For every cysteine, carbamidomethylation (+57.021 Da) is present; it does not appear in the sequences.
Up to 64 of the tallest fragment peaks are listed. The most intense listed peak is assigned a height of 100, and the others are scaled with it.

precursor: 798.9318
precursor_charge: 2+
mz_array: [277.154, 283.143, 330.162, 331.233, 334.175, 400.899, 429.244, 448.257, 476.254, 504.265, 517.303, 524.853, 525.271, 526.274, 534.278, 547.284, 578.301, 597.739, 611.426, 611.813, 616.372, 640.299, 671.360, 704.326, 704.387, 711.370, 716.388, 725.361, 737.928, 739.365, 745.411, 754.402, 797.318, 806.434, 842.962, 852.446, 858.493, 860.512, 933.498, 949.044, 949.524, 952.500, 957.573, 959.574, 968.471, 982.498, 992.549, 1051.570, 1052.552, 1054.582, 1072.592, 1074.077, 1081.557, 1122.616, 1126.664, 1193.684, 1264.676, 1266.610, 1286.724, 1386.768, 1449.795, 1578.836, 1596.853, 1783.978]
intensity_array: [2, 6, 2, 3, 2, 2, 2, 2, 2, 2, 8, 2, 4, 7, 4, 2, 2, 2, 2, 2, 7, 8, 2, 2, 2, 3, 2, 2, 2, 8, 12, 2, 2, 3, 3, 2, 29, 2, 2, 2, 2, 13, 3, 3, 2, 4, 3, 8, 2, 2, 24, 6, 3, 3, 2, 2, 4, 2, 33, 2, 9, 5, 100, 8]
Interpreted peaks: 331.233 (y(3)), 517.303 (y(5)), 616.372 (y(6)), 745.411 (y(7)), 858.493 (y(8)), 957.573 (y(9)), 1072.592 (y(10)), 1286.724 (y(11)), 1449.795 (y(12)), 525.271 (b(3)), 640.299 (b(4)), 739.365 (b(5)), 852.446 (b(6)), 1266.610 (b(10)), 1054.582 (y(10)-H2O), 716.388 (y(12)-H2O²⁺), 283.143 (a(2)), 711.370 (a(5)), 1596.853 (p)
Plausible peptides:
  FYK(hib)DVLEVGELAK | 90%
Modified residues: hydroxyisobutyrylation on K3; Calculated monoisotopic mass: 1595.8447 Da; Matched intensity: 66%; Cleavages seen: 9 of 12; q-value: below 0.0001; Protein: N-alpha-acetyltransferase 50 (Naa50, Q6PGB6); Residues: 35-47

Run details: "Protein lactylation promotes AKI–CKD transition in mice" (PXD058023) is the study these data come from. Origin (species): Mus musculus. Sample conditions: material: kidney. The protease here was trypsin. Mass spectrometer: timsTOF Pro. Charge deconvolution was applied to those fragments whose charge was readable.